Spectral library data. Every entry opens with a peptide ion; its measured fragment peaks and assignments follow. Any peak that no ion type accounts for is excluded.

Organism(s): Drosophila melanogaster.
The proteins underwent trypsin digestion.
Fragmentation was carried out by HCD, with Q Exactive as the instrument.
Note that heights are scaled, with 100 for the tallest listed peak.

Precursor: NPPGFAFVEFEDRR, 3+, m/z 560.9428
102.055 5 E immonium
112.087 9 R-NH3 immonium
120.081 39 F immonium
127.087 7 int. PG-CO
155.081 28 int. PG
166.113 28 y2^2+
175.119 38 y1
177.102 6 int. GF-CO
184.108 39 a2
191.117 5 int. FA-CO
195.076 7 b2-NH3
205.097 6 int. GF
212.102 9 b2
219.113 8 int. FA
223.626 5 y3^2+
276.134 9 int. GFA
291.144 4 b3-H2O
302.149 19 int. PGF
313.209 8 y2-H2O
314.190 5 y2-NH3
331.220 38 y2
361.682 13 y5^2+
373.186 15 int. PGFA
446.248 5 y3
475.734 5 y7^2+
490.578 9 y12^3+
520.253 10 int. PGFAF
522.925 6 y13^3+
523.261 8 y13^3+ isotope
549.269 13 y8^2+
558.263 4 y4-NH3
584.790 22 y9^2+
658.324 12 y10^2+
658.826 16 y10^2+ isotope
686.835 65 y11^2+
705.331 8 y5-NH3
722.353 5 y5
726.353 5 y12-H2O^2+
726.854 11 y12-NH3^2+
735.361 100 y12^2+
833.389 5 y6-H2O
834.375 12 y6-NH3
933.446 8 y7-NH3
1080.514 6 y8-NH3
Confidence: 0.99

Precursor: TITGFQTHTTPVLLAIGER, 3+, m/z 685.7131
101.071 14 Q immonium
102.055 6 E immonium
110.072 14 H immonium
120.081 22 F immonium
143.118 6 int. IG-CO
171.113 3 int. IG
175.119 12 y1
185.129 3 int. LA
187.144 100 a2
197.128 6 b2-H2O
199.108 4 int. TP
215.139 22 b2
239.116 5 int. TH
361.185 6 y3
474.267 7 y4
545.304 11 y5
658.385 10 y6
771.475 9 y7
911.994 5 y17-H2O^2+
912.494 6 y17-NH3^2+
920.999 10 y17^2+
921.501 13 y17^2+ isotope
967.594 20 y9
1068.641 9 y10
1169.691 11 y11
1306.751 6 y12
Confidence: 0.99